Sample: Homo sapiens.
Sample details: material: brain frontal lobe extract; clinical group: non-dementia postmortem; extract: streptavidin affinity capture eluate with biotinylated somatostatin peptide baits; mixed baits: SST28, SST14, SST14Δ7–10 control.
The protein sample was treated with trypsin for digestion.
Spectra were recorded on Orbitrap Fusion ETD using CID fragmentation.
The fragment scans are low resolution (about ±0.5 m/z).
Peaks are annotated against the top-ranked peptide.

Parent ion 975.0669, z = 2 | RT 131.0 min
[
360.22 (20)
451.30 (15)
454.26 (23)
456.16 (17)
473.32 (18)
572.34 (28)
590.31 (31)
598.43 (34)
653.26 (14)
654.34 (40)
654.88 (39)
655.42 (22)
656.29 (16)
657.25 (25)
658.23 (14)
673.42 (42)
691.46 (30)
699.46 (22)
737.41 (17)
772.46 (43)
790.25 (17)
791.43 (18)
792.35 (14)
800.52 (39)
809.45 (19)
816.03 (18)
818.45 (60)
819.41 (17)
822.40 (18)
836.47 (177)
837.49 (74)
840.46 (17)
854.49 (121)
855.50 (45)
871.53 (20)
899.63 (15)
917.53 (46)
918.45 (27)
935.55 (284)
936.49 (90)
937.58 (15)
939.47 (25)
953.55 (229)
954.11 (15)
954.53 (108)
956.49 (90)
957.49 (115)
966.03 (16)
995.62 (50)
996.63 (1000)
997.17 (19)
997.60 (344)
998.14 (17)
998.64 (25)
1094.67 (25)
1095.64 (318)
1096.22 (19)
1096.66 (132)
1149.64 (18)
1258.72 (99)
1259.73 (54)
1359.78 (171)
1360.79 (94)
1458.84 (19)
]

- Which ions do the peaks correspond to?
  360.22 (b3-H2O), 451.30 (y1), 572.34 (b5-H2O), 590.31 (b5), 598.43 (y2), 673.42 (b6-H2O), 691.46 (b6), 699.46 (y3), 800.52 (y4), 836.47 (b7-H2O), 837.49 (b7-H2O isotope), 854.49 (b7), 855.50 (b7 isotope), 935.55 (b8-H2O), 936.49 (b8-H2O isotope), 953.55 (b8), 996.63 (y6), 1095.64 (y7), 1149.64 (b10), 1258.72 (y8), 1259.73 (y8 isotope), 1359.78 (y9), 1360.79 (y9 isotope)

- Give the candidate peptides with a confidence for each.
  * LYTLVTYVPVTTFK(+304.21) (almost certain)